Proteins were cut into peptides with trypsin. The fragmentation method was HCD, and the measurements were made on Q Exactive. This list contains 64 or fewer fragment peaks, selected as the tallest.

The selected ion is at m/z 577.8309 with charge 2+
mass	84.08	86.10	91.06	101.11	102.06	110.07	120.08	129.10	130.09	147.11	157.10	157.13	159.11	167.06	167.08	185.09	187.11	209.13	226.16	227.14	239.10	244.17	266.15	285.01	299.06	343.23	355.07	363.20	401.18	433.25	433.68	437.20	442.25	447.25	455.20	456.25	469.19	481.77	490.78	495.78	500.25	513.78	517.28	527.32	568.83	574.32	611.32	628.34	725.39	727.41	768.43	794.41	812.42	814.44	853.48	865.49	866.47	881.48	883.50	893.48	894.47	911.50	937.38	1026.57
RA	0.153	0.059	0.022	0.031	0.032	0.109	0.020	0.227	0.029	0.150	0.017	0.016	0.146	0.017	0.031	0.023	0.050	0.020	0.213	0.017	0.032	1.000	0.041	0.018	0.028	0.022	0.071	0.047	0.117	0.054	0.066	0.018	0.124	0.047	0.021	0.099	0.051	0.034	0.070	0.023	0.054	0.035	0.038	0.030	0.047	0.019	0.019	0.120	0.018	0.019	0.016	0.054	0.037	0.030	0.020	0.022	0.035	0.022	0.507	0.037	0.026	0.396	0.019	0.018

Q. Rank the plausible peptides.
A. REDVKPSVPK, high, 99%

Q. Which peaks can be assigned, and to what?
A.
147.11 → y1
244.17 → y2
343.23 → y3
527.32 → y5
401.18 → b3
500.25 → b4
628.34 → b5
363.20 → b6 2+
812.42 → b7
911.50 → b8
456.25 → b8 2+
129.10 → y1-H2O
130.09 → y1-NH3
226.16 → y2-H2O
227.14 → y2-NH3
611.32 → b5-NH3
794.41 → b7-H2O
893.48 → b8-H2O
894.47 → b8-NH3
447.25 → b8-H2O 2+
495.78 → b9-H2O 2+
883.50 → a8
568.83 → parent-H2O 2+
157.10 → internal-PS-CO
159.11 → internal-SV-CO
167.08 → internal-PS-H2O
185.09 → internal-PS
187.11 → internal-SV
84.08 → immonium K-NH3
101.11 → immonium K
102.06 → immonium E

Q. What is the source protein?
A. Titin (A0A8V0ZUU8, Gallus gallus), residues 541 to 550 (other genes whose proteins hold it: 11).